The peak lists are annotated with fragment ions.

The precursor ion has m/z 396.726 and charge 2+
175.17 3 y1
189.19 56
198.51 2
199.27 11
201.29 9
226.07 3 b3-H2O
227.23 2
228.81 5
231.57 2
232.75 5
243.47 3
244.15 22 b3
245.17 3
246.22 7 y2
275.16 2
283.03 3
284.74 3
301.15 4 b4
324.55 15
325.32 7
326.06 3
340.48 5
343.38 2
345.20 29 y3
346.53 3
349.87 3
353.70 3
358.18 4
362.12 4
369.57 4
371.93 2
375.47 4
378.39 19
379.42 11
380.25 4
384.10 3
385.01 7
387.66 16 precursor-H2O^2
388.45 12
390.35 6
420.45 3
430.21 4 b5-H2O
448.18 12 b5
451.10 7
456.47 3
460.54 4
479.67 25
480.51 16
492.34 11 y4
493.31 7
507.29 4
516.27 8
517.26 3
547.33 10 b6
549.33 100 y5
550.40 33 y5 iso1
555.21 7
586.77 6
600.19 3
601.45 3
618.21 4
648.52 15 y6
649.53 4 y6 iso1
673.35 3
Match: SGVGFVAR (0.99)
PTMs: none | Chemical formula: C35H57N11O10 | Intensity explained: 45% | Backbone bonds with an ion: 6 of 7 | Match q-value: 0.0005 | Residues the ladder does not order: S1-G2

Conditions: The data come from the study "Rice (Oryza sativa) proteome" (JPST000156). Species: Oryza sativa. The sample: material: undifferentiated cultured cells; extract: tryptic digest; fraction: IEF fraction 5. The protein sample was treated with trypsin for digestion. Source instrument: LTQ Orbitrap. The fragment scans are low resolution (about ±0.5 m/z).